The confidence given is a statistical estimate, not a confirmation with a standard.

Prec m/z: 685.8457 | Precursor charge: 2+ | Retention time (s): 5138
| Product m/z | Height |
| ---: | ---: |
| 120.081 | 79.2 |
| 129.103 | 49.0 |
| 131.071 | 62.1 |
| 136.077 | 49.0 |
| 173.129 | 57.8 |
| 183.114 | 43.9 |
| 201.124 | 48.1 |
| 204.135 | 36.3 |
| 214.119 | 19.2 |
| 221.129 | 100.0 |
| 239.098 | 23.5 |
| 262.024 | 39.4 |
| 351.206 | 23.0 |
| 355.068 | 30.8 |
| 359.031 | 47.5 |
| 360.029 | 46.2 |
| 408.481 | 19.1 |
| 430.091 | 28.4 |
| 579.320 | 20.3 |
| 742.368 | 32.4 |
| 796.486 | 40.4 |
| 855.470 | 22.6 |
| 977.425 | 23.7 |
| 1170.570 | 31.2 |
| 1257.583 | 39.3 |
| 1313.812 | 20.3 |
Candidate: ISADELYDIFGK 99%
Explained intensity: 52% | Backbone bonds with an ion: 7 of 11 | Protein's organism: Plasmodium falciparum | Order taken from the database: A3-E5, D8-I9, G11-K12
Explained peaks: F immonium 120.08 | y1-H2O 129.10 | Y immonium 136.08 | a2 173.13 | b2-H2O 183.11 | b2 201.12 | y2 204.14 | y3 351.21 | y5 579.32 | y6 742.37 | y7 855.47 | y10 1170.57 | y11 1257.58

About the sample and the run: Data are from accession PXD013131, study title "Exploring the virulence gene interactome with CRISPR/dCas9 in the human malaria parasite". Sample: Plasmodium falciparum 3D7. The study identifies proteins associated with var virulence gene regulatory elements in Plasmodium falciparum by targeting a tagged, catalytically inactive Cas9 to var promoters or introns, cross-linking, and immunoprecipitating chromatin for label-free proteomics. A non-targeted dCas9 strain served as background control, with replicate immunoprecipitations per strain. Formaldehyde cross-linked ring-stage parasites, nuclear chromatin sonicated, anti-HA immunoprecipitation of dCas9-3HA, on-bead trypsin/LysC digestion, C18 StageTip desalting; nanoLC-MS/MS data-dependent label-free on Q Exactive HF-X. Conditions of this sample: strain: 3D7. Proteolysis: trypsin. Fragmentation: HCD; instrument: Q Exactive HF-X.